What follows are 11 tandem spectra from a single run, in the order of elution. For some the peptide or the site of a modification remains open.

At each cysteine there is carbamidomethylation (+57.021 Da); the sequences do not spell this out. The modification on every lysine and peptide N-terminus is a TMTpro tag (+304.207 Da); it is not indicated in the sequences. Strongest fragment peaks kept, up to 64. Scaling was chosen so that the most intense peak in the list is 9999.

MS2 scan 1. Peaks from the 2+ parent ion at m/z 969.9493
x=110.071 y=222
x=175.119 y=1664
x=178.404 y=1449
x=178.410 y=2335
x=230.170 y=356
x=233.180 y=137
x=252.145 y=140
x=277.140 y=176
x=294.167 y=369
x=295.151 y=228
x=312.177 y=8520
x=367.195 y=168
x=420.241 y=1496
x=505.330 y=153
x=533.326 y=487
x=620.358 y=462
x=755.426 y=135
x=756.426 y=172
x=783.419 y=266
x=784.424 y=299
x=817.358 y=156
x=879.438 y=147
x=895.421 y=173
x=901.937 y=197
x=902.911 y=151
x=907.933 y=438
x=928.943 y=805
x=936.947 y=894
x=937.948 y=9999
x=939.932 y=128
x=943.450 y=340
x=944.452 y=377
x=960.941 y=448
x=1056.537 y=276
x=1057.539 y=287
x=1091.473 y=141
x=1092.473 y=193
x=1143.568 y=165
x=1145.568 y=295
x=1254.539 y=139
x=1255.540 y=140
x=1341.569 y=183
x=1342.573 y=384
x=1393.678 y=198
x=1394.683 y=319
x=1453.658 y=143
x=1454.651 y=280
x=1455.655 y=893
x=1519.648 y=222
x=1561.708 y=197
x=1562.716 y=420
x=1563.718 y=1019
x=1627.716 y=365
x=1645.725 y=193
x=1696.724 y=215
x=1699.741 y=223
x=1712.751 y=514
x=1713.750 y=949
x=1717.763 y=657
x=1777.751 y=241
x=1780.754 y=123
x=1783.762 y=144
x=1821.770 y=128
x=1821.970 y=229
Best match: DLSYCLSGM[+15.9949]YDHR with an M+2 precursor
Confidence: 0.99
Molecular formula: C76[13C]7H126N20[15N]2O27S2; Calculated monoisotopic mass: 1935.8780 Da; Protein's organism: Homo sapiens; Neutral mass: 1937.884 Da (M+2 peak); Order not shown by the fragments: G8-D11
Marked peaks: 175.119 y1, 312.177 y2, 420.241 b1, 533.326 b2, 620.358 b3, 783.419 b4, 943.450 b5, 1056.537 b6, 1143.568 b7, 294.167 y2-H2O, 295.151 y2-NH3, 817.358 y7-CH4SO, 1453.658 y12-CH4SO, 1561.708 b11-CH4SO, 505.330 a2, 755.426 a4, 936.947 prec-CH4SO^2, 110.071 immonium H, 756.426 a4 isotope, 784.424 b4 isotope, 944.452 b5 isotope, 1057.539 b6 isotope, 1454.651 y12-CH4SO isotope, 1455.655 y12-CH4SO 2nd isotope, 1562.716 b11-CH4SO isotope, 1563.718 b11-CH4SO 2nd isotope

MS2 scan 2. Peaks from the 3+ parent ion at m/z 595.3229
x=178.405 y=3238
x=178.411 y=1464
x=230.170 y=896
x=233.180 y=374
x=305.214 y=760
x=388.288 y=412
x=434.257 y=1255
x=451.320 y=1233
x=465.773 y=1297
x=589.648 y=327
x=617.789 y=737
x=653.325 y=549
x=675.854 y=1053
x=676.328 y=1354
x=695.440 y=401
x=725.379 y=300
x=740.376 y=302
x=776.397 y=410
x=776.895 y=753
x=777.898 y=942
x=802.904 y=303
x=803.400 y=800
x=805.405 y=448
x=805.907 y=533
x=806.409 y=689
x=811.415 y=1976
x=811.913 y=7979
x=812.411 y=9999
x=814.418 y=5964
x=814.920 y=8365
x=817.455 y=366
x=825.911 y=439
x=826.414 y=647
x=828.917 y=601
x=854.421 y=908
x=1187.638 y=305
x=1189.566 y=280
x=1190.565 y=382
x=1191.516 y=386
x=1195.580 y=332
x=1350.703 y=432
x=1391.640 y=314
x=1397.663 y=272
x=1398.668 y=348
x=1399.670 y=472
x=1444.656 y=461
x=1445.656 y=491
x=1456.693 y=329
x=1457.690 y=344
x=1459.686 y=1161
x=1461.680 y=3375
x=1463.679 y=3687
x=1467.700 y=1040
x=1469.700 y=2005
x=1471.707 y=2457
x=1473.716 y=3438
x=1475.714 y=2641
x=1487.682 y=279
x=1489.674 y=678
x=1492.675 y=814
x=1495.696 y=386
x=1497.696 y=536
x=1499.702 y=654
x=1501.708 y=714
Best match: no reliable match
Neutral mass: 1782.947 Da

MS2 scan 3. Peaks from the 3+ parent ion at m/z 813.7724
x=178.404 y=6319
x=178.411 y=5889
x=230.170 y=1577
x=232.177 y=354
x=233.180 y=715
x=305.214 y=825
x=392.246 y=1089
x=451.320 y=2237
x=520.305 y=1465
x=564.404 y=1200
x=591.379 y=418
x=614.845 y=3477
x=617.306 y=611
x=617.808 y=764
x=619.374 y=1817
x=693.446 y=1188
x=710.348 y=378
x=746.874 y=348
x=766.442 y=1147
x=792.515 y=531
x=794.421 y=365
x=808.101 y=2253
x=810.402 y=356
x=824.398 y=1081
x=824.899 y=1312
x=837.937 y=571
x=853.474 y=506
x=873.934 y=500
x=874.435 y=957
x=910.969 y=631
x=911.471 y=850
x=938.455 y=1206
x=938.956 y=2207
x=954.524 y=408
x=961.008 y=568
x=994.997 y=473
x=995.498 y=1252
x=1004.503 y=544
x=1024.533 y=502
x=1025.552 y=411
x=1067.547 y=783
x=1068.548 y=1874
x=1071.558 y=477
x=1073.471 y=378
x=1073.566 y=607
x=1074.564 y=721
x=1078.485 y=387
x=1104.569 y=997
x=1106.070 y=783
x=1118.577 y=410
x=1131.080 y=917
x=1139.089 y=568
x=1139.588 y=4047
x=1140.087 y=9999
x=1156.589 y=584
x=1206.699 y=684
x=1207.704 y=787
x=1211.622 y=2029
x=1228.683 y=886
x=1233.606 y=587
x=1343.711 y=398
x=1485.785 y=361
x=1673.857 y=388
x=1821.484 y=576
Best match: SQVFSTAADGQTQVEIK with a sodium ion in place of a proton (+21.982 Da); the site is not settled
Confidence: 0.90
Protein's organism: Homo sapiens; Neutral mass: 2438.295 Da
Marked peaks: 451.320 y1, 564.404 y2, 693.446 y3, 792.515 y4, 1206.699 y8, 1343.711 y9, 1485.785 y11, 1673.857 y13, 910.969 y14^2, 1024.533 y16^2, 392.246 b1, 520.305 b2, 619.374 b3, 766.442 b4, 853.474 b5, 954.524 b6, 1025.552 b7, 1233.606 b9, 591.379 a3, 808.101 prec-NH3^3, 305.214 cleaved tag, 911.471 y14^2 isotope, 1207.704 y8 isotope

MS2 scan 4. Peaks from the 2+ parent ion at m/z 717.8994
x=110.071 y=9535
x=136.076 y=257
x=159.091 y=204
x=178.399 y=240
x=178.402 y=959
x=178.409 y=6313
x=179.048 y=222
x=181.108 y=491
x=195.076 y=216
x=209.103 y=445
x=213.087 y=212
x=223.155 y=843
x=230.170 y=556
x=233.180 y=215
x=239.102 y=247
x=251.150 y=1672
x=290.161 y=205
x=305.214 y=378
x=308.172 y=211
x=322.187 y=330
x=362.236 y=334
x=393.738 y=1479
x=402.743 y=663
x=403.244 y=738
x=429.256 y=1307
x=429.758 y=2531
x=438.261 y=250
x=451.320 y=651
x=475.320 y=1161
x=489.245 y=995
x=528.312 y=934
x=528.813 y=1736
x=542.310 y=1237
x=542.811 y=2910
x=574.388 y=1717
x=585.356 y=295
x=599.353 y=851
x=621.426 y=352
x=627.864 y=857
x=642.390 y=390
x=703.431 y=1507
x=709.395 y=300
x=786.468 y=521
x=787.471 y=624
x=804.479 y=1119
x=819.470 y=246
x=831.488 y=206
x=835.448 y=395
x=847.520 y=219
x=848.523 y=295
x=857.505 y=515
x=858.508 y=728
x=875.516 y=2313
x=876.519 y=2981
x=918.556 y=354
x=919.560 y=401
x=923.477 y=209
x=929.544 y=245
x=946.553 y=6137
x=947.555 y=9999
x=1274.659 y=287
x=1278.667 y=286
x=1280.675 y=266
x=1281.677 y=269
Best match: GLVETAAHLGY
Confidence: 0.99
Molecular formula: C59[13C]7H104N14[15N]2O19; Calculated monoisotopic mass: 1433.7839 Da; Protein's organism: Homo sapiens; Neutral mass: 1433.784 Da; Order not shown by the fragments: G10-Y11
Marked peaks: 239.102 y2, 489.245 y4, 362.236 b1, 475.320 b2, 574.388 b3, 703.431 b4, 804.479 b5, 875.516 b6, 946.553 b7, 542.310 b8^2, 786.468 b5-H2O, 857.505 b6-H2O, 847.520 a6, 918.556 a7, 308.172 HLG internal, 322.187 AHL internal, 110.071 immonium H, 136.076 immonium Y, 305.214 cleaved tag, 919.560 a7 isotope

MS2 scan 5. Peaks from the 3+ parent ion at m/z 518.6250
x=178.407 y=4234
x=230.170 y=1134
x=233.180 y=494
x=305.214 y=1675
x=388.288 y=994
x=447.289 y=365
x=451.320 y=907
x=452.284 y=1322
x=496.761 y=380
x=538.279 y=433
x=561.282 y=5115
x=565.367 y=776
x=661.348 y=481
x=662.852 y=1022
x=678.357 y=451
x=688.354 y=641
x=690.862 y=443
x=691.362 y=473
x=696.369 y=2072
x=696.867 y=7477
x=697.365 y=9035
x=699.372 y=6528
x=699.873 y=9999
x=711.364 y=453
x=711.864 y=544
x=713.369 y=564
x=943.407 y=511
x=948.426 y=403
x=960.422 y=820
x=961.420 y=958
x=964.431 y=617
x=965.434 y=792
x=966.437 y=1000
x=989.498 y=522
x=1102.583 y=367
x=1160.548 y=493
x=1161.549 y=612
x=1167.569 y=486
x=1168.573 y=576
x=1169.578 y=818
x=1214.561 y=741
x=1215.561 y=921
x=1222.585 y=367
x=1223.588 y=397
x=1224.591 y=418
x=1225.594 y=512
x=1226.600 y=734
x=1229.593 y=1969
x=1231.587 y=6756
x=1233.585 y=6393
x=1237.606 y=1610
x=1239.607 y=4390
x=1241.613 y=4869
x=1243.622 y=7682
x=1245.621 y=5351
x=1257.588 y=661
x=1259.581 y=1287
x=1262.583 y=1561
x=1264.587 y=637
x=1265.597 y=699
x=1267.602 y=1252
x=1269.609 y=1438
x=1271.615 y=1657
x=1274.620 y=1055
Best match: none found
Neutral mass: 1552.853 Da

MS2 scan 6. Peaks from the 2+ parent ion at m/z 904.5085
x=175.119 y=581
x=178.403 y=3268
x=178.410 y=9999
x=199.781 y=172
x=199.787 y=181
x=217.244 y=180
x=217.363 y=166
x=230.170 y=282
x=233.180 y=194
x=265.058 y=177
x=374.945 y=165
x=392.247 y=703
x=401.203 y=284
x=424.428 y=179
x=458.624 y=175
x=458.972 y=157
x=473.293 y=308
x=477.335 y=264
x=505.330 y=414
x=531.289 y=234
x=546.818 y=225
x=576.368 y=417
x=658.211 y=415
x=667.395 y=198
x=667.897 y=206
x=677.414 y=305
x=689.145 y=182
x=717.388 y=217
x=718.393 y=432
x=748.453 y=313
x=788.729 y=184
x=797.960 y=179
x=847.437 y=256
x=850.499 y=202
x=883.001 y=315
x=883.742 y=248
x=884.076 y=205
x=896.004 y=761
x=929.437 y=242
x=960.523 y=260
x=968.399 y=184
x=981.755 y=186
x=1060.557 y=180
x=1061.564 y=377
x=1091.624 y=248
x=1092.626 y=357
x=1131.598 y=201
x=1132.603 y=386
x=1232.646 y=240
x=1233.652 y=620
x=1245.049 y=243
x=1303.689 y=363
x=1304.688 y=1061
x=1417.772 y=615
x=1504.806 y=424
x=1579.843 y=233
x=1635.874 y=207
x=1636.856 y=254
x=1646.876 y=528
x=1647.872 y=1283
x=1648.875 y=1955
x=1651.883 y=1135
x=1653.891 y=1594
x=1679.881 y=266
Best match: SLATATLESVVQER
Confidence: 0.90
Molecular formula: C71[13C]7H135N19[15N]2O27; Calculated monoisotopic mass: 1807.0012 Da; Protein's organism: Homo sapiens; Neutral mass: 1807.002 Da; Order not shown by the fragments: T6-E8, S9-V10, V11-E13
Marked peaks: 175.119 y1, 531.289 y4, 717.388 y6, 1060.557 y9, 1131.598 y10, 1232.646 y11, 1303.689 y12, 392.247 b1, 505.330 b2, 576.368 b3, 677.414 b4, 748.453 b5, 1091.624 b8, 477.335 a2

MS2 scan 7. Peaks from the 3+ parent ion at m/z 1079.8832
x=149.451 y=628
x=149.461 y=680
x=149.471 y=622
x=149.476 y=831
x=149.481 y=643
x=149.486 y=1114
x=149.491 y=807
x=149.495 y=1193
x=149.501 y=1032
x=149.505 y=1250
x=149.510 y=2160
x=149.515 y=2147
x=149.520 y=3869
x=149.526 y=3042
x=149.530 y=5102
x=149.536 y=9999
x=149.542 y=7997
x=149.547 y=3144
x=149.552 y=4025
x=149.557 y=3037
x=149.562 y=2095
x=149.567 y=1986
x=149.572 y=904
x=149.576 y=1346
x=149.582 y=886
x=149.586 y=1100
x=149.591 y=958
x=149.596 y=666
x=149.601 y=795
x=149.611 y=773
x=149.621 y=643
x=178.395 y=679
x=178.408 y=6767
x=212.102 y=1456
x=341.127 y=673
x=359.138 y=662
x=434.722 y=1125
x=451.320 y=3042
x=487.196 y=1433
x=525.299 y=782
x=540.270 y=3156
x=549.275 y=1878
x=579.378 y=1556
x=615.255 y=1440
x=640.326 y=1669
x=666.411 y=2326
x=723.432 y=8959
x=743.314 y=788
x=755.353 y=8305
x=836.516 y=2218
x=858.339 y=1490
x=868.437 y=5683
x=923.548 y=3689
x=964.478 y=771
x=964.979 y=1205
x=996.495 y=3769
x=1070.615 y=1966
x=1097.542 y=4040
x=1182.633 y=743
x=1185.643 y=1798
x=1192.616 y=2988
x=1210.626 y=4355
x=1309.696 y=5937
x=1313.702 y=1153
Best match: GYDDLQTIVPTCQQQDFSIGSQK with an M+1 precursor
Confidence: 0.85
Competing matches: GYDDLQTIVPTCQ[+0.9840]QQDFSIGSQK (prob. 0.05); GYDDLQTIVPTCQQ[+0.9840]QDFSIGSQK (prob. 0.05)
The 1 Da shift has two readings: isotope or deamidation.
Molecular formula: C128[13C]14H224N32[15N]4O47S; Calculated monoisotopic mass: 3235.6316 Da; Protein's organism: Homo sapiens; Neutral mass: 3236.628 Da (M+1 peak); Order not shown by the fragments: G1-Y2, P10-Q14
Marked peaks (best match): 451.320 y1, 579.378 y2, 666.411 y3, 723.432 y4, 836.516 y5, 923.548 y6, 1070.615 y7, 1185.643 y8, 1313.702 y9, 964.478 y14^2, 525.299 b2, 640.326 b3, 755.353 b4, 868.437 b5, 996.495 b6, 1097.542 b7, 1210.626 b8, 1309.696 b9, 1192.616 b8-H2O, 1182.633 a8, 341.127 PTC-H2O internal, 359.138 PTC internal, 487.196 PTCQ internal, 615.255 PTCQQ internal, 743.314 PTCQQQ internal, 964.979 y14^2 isotope

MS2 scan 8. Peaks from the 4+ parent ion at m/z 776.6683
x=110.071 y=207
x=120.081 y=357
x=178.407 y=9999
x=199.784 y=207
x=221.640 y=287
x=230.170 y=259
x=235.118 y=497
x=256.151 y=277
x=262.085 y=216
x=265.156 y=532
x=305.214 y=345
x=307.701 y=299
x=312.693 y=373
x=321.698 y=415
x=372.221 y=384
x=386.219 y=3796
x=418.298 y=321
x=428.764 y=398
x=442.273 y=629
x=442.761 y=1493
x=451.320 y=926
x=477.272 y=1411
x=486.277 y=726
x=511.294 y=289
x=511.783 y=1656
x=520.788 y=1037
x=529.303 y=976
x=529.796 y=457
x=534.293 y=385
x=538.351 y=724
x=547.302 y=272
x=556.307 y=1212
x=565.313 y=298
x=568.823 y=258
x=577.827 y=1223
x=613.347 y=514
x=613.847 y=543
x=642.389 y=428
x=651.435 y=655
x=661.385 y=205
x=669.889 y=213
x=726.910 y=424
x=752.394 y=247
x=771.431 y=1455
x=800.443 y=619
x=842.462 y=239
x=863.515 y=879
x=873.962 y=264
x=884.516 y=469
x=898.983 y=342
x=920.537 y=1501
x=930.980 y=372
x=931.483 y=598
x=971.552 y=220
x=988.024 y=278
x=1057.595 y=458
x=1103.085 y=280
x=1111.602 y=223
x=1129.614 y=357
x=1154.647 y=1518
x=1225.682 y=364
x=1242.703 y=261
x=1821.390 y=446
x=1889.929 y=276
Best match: HSLEISSALNM[+15.9949]FNIAPHGPDISK with an M+1 precursor
Confidence: 0.98
Molecular formula: C125[13C]14H222N32[15N]4O41S; Calculated monoisotopic mass: 3101.6465 Da; Protein's organism: Homo sapiens; Neutral mass: 3102.644 Da (M+1 peak); Order not shown by the fragments: P19-D20
Marked peaks: 451.320 y1, 538.351 y2, 651.435 y3, 863.515 y5, 920.537 y6, 1057.595 y7, 1154.647 y8, 577.827 y8^2, 1225.682 y9, 613.347 y9^2, 669.889 y10^2, 726.910 y11^2, 800.443 y12^2, 873.962 y13^2, 930.980 y14^2, 442.273 b1, 221.640 b1^2, 529.303 b2, 265.156 b2^2, 642.389 b3, 321.698 b3^2, 771.431 b4, 386.219 b4^2, 884.516 b5, 442.761 b5^2, 971.552 b6, 486.277 b6^2, 529.796 b7^2, 1129.614 b8, 565.313 b8^2, 1242.703 b9, 752.394 b11^2, 568.823 y8-H2O^2, 898.983 y14-CH4SO^2, 511.294 b2-H2O, 256.151 b2-H2O^2, 312.693 b3-H2O^2, 477.272 b6-H2O^2, 520.788 b7-H2O^2, 1111.602 b8-H2O, 556.307 b8-H2O^2, 235.118 PH internal, 262.085 NM[+15.9949] internal, 110.071 immonium H, 120.081 immonium F, 305.214 cleaved tag, 613.847 y9^2 isotope, 931.483 y14^2 isotope

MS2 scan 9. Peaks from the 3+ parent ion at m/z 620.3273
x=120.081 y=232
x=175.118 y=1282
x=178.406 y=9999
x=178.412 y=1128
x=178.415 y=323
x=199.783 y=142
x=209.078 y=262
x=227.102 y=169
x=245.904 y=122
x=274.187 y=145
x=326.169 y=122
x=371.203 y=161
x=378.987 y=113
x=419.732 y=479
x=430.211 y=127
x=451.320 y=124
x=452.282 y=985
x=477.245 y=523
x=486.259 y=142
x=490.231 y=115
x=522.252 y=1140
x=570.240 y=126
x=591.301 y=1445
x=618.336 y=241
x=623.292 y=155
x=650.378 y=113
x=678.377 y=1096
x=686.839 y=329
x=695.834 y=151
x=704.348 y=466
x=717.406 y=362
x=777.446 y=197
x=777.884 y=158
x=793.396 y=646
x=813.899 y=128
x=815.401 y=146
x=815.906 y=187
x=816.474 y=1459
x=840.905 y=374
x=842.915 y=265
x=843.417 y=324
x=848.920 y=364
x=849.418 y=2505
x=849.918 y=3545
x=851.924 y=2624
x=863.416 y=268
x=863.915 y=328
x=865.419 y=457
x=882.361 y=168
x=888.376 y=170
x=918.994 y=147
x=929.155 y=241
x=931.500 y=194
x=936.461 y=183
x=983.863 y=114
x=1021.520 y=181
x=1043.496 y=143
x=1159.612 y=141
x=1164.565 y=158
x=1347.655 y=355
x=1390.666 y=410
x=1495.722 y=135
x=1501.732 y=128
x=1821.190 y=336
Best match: FPEVEDVVMVNVR with a sodium ion in place of a proton (+21.982 Da); the site is not settled
Confidence: 0.90
Protein's organism: Homo sapiens; Neutral mass: 1857.960 Da
Marked peaks: 175.118 y1, 274.187 y2, 618.336 y5, 717.406 y6, 816.474 y7, 931.500 y8, 591.301 y10^2, 704.348 y12^2, 452.282 b1, 678.377 b3, 777.446 b4, 1043.496 b6, 371.203 y3-NH3, 1164.565 y10-NH3, 1390.666 y12-NH3, 695.834 y12-NH3^2, 650.378 a3, 326.169 PEV internal, 120.081 immonium F

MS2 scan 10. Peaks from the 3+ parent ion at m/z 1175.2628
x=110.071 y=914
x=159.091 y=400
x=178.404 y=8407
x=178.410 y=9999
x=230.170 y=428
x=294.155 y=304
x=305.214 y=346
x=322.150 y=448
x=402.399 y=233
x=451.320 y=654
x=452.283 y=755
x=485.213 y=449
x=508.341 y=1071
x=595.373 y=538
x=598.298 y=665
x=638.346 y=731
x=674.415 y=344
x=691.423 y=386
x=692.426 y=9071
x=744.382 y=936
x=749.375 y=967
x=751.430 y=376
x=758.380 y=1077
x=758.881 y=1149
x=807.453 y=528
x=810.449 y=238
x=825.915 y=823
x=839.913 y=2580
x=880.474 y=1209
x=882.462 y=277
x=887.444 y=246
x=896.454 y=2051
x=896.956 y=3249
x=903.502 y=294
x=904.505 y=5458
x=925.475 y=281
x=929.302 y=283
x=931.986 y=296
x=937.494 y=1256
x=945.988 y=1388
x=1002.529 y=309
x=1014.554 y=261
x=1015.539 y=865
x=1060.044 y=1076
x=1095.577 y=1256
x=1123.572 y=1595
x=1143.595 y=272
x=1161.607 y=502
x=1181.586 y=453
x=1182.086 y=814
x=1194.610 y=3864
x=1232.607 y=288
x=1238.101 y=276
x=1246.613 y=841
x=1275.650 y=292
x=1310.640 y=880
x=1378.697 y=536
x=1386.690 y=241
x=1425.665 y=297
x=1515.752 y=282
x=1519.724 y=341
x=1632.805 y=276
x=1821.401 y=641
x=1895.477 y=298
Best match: FGELEGWAPSHYLVLDENEQPDPSGK with an M+1 precursor
Confidence: 0.99
Molecular formula: C147[13C]14H238N34[15N]4O50; Calculated monoisotopic mass: 3521.7600 Da; Protein's organism: Homo sapiens; Neutral mass: 3522.767 Da (M+1 peak); Order not shown by the fragments: G2-E3, P9-S10, E19-Q20
Marked peaks: 451.320 y1, 508.341 y2, 595.373 y3, 692.426 y4, 807.453 y5, 904.505 y6, 1161.607 y8, 1275.650 y9, 1519.724 y11, 1632.805 y12, 452.283 b1, 638.346 b3, 751.430 b4, 880.474 b5, 937.494 b6, 1123.572 b7, 1194.610 b8, 1378.697 b10, 1515.752 b11, 758.380 b11^2, 839.913 b12^2, 896.454 b13^2, 945.988 b14^2, 1002.529 b15^2, 1060.044 b16^2, 1181.586 b18^2, 674.415 y4-H2O, 1014.554 y7-H2O, 1015.539 y7-NH3, 1143.595 y8-H2O, 749.375 b11-H2O^2, 887.444 b13-H2O^2, 1095.577 a7, 322.150 PSH internal, 485.213 PSHY internal, 598.298 PSHYL internal, 110.071 immonium H, 159.091 immonium W, 305.214 cleaved tag, 758.881 b11^2 isotope, 896.956 b13^2 isotope, 1182.086 b18^2 isotope

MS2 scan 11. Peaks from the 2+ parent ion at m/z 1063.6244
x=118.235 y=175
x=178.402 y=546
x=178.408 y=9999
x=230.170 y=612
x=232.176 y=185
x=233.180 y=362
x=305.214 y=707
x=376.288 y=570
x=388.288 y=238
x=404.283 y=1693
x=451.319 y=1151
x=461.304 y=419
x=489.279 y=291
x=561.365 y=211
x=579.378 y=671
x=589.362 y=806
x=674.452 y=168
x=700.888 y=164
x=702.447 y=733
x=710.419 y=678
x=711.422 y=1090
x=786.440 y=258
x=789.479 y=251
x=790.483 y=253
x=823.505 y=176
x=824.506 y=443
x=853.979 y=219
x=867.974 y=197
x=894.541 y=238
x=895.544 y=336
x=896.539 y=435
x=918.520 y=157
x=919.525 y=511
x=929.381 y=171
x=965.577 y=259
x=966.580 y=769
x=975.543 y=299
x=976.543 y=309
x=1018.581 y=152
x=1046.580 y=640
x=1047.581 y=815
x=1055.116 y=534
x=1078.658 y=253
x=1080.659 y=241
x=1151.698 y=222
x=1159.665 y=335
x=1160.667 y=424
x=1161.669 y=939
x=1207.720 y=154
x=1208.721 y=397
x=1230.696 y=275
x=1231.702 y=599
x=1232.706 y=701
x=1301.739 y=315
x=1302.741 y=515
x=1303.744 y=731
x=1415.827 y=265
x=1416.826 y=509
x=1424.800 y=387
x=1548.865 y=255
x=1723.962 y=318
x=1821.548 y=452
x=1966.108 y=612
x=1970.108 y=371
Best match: VGQLSEGAIAAIMQK with an M+2 precursor
Confidence: 0.99
Molecular formula: C81[13C]14H164N20[15N]4O27S; Calculated monoisotopic mass: 2123.2270 Da; Protein's organism: Homo sapiens; Neutral mass: 2125.234 Da (M+2 peak); Order not shown by the fragments: none
Marked peaks: 451.319 y1, 579.378 y2, 710.419 y3, 823.505 y4, 894.541 y5, 965.577 y6, 1078.658 y7, 404.283 b1, 461.304 b2, 589.362 b3, 702.447 b4, 789.479 b5, 918.520 b6, 975.543 b7, 1046.580 b8, 1159.665 b9, 1230.696 b10, 1301.739 b11, 376.288 a1, 561.365 a3, 674.452 a4, 1018.581 a8, 305.214 cleaved tag, 711.422 y3 isotope, 790.483 b5 isotope, 824.506 y4 isotope, 895.544 y5 isotope, 896.539 y5 2nd isotope, 919.525 b6 isotope, 966.580 y6 isotope, 976.543 b7 isotope, 1047.581 b8 isotope, 1160.667 b9 isotope, 1161.669 b9 2nd isotope, 1231.702 b10 isotope, 1232.706 b10 2nd isotope, 1302.741 b11 isotope, 1303.744 b11 2nd isotope

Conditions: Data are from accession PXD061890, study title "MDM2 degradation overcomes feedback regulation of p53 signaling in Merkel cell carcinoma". Sample source (organism): Homo sapiens. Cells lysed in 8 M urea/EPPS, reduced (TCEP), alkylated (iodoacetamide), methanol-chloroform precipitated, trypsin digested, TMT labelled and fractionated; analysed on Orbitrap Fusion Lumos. Cleaved with trypsin. Run on Orbitrap Fusion Lumos, fragmented with HCD.